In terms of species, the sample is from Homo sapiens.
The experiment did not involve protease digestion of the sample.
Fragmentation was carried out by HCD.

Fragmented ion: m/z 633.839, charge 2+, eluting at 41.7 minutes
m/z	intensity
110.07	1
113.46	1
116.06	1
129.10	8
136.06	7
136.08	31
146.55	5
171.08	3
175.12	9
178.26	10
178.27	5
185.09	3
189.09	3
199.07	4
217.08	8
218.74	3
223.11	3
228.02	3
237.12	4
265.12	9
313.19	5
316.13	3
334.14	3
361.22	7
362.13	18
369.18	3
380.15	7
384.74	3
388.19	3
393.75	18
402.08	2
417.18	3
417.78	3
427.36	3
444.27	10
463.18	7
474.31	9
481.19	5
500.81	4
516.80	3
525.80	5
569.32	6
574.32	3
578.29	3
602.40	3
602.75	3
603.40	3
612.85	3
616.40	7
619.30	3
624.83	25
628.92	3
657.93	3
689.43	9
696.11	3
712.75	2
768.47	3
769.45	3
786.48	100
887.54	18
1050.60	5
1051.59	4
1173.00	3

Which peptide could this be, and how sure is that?
ESYTPSKISVR - firm

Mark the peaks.
  136.08 immonium Y
  175.12 y1
  185.09 internal PS
  189.09 a2
  199.07 b2-H2O
  217.08 b2
  237.12 internal YT-CO
  265.12 internal YT
  313.19 internal PSK
  361.22 y3
  362.13 b3-H2O
  380.15 b3
  384.74 y7-H2O²⁺
  388.19 b7-H2O²⁺
  393.75 y7²⁺
  444.27 y8²⁺
  463.18 b4-H2O
  474.31 y4
  481.19 b4
  516.80 y9-H2O²⁺
  525.80 y9²⁺
  569.32 y10²⁺
  602.40 y5
  624.83 precursor-H2O²⁺
  689.43 y6
  768.47 y7-H2O
  769.45 y7-NH3
  786.48 y7
  887.54 y8
  1050.60 y9

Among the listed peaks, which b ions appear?
b2, b3 and b4.

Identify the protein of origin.
Anaphase-promoting complex subunit 10 (ANAPC10, Q9UM13), residues 87 to 97.